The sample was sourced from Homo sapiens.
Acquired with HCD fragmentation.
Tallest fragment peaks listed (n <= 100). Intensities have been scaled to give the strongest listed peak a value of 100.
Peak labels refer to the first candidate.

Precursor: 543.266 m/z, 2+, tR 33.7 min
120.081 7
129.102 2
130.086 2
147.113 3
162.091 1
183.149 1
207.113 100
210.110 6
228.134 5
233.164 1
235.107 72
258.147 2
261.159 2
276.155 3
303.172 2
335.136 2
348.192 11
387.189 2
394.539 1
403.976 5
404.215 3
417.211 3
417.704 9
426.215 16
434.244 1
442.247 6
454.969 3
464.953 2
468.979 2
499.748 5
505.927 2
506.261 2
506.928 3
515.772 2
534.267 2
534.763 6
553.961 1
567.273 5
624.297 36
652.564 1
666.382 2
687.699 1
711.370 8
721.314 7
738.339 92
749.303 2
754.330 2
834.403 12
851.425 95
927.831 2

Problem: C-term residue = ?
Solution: Lysine, i.e. K.

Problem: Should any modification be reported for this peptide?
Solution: No, there is none to report.

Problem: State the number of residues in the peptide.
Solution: A total of 9 residues.

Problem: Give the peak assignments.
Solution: [(147.113, "y(1) +K"), (276.155, "y(2) +E"), (404.215, "y(3) +Q"), (567.273, "y(4) +Y"), (624.297, "y(5) +G"), (738.339, "y(6) +N"), (851.425, "y(7) +I"), (426.215, "y(7)²⁺"), (499.748, "y(8)²⁺ +F"), (235.107, "b(2) +SF"), (348.192, "b(3) +I"), (129.102, "y(1)-H2O"), (130.086, "y(1)-NH3"), (258.147, "y(2)-H2O"), (387.189, "y(3)-NH3"), (721.314, "y(6)-NH3"), (834.403, "y(7)-NH3"), (417.211, "y(7)-H2O²⁺"), (417.704, "y(7)-NH3²⁺"), (207.113, "a(2)"), (228.134, "internal IN"), (233.164, "internal FI-CO"), (261.159, "internal FI"), (335.136, "internal NGY"), (120.081, "imm(F)")]

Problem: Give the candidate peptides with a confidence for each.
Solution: SFINGYQEK (0.99)

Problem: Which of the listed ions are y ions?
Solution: y1, y2, y3, y4, y5, y6, y7 and y8.

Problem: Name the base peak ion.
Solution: The peak at m/z 207.113 belongs to a(2), i.e. the first 2 residues (SF), charge 1+, minus CO.

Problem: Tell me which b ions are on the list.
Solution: b2 and b3.